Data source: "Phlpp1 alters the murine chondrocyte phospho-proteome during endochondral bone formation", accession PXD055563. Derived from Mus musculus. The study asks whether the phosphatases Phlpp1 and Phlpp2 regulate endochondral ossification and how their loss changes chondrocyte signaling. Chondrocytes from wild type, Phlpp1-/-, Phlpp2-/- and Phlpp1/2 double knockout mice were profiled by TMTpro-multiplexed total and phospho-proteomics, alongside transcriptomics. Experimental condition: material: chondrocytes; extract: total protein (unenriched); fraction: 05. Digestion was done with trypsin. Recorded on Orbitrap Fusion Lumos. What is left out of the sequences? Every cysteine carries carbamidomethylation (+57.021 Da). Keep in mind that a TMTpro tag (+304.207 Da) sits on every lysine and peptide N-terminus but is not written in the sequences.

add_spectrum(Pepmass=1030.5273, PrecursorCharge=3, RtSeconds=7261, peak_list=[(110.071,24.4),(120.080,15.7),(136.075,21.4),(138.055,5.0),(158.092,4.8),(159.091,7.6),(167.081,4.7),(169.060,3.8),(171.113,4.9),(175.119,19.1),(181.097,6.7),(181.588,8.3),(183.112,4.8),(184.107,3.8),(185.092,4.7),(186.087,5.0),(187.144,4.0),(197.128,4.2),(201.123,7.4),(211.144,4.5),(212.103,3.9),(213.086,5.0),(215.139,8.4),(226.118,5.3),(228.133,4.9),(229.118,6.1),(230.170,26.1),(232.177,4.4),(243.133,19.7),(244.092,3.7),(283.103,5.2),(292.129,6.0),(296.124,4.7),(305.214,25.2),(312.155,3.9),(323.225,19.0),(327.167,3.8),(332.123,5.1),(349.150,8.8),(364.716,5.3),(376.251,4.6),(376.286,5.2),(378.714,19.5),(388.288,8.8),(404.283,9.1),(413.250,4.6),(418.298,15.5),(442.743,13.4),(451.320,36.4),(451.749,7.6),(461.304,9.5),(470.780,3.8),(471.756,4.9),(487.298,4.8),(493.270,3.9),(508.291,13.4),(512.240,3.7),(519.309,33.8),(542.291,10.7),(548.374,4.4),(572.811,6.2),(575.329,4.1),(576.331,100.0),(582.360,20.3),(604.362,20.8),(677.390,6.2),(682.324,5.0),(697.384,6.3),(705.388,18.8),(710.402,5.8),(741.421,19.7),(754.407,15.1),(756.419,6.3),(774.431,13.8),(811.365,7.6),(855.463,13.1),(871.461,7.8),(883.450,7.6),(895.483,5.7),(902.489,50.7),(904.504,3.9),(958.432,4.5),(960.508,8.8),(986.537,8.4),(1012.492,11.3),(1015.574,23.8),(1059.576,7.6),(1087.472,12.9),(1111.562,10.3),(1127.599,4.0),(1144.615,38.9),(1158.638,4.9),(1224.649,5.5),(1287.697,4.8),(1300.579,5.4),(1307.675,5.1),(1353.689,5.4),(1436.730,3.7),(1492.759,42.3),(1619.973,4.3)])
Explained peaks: 451.320 is y1 +K, 582.360 is y2 +M, 697.384 is y3 +D, 754.407 is y4 +G, 883.450 is y5 +E, 1012.492 is y6 +E, 1111.562 is y7 +V, 1224.649 is y8 +I, 1353.689 is y9 +E, 461.304 is b2 +GV, 576.331 is b3 +D, 774.431 is b5 +PT, 902.489 is b6 +Q, 1015.574 is b7 +I, 1144.615 is b8 +E, 1307.675 is b9 +Y, 1492.759 is b11 +QG, 756.419 is b5-H2O, 1127.599 is b8-NH3, 312.155 is int. VDP, 327.167 is int. PTQ, 349.150 is int. YQG, 136.075 is immonium Y, 305.214 is tag ion
Sequence: GVDPTQIEYQGMIEIVEEGDMK
Match confidence: 0.99
Modifications: only the fixed ones; Elemental formula: C122[13C]14H219N27[15N]4O45S2; Monoisotopic mass: 3088.5594 Da; Intensity explained: 43%; Source protein: Cold shock domain-containing protein E1 (Csde1, Q91W50); Taxon: Mus musculus; Measured neutral mass: 3088.560 Da; Residues whose order the peaks leave open: G1-V2, P4-T5, Q10-G11, M12-I13